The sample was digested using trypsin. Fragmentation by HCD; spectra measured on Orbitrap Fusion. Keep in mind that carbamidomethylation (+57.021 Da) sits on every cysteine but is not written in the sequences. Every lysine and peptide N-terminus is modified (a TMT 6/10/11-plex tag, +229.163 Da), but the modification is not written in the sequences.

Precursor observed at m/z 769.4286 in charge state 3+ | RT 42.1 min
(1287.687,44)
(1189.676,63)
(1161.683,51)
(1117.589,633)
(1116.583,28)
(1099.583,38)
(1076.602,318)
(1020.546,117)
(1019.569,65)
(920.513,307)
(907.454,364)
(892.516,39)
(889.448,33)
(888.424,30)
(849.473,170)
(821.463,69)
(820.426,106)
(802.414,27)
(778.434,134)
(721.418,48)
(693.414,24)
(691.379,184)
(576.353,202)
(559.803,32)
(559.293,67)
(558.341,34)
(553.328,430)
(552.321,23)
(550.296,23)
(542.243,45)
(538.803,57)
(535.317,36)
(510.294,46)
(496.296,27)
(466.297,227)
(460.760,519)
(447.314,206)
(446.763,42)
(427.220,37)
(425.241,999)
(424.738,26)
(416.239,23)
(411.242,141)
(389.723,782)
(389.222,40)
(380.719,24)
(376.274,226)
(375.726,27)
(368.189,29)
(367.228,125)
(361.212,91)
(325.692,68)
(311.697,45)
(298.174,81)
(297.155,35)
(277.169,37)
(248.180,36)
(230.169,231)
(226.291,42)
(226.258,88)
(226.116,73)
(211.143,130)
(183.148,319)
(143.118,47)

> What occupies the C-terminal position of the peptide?
K, lysine.

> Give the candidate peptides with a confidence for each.
- HVSPAGAAVGIPLSEDEAK (prob. 99%)

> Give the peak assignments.
183.148 int. IP-CO
211.143 int. IP
226.116 int. PAG
230.169 cleaved tag
277.169 b3²⁺
297.155 int. PAGA
298.174 int. PLS
325.692 b4²⁺
361.212 b5²⁺
367.228 b1
368.189 int. PAGAA
376.274 y1
380.719 b6-H2O²⁺
389.723 b6²⁺
416.239 b7-H2O²⁺
425.241 b7²⁺
427.220 int. PLSE
447.314 y2
460.760 b8²⁺
466.297 b2
510.294 b9²⁺
535.317 b3-H2O
538.803 b10²⁺
542.243 int. PLSED
550.296 y8-H2O²⁺
553.328 b3
558.341 y3-H2O
559.293 y8²⁺
576.353 y3
691.379 y4
721.418 b5
778.434 b6
802.414 y5-H2O
820.426 y5
849.473 b7
889.448 y6-H2O
892.516 a8
907.454 y6
920.513 b8
1019.569 b9
1020.546 y7
1076.602 b10
1099.583 y8-H2O
1117.589 y8
1161.683 a11
1189.676 b11
1287.687 y10

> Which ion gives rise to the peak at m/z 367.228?
The peak at m/z 367.228 comes from b1, that is, the first residue (H), charge 1+.